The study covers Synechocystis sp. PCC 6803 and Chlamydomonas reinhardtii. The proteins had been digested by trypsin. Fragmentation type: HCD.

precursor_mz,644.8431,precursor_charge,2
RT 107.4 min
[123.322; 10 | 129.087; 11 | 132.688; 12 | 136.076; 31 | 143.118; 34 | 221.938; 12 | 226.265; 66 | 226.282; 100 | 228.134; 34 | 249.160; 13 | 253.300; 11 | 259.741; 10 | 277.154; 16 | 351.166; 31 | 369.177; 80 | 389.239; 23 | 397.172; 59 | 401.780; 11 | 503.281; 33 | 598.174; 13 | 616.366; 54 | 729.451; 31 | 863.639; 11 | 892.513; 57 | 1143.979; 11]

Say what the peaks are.
- 389.239: y3 +LEK
- 503.281: y4 +N
- 616.366: y5 +I
- 729.451: y6 +I
- 892.513: y7 +Y
- 397.172: b4
- 369.177: a4
- 136.076: immonium Y

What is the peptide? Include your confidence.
{"(-17.03)-QDGIYIINLEK": "secure"}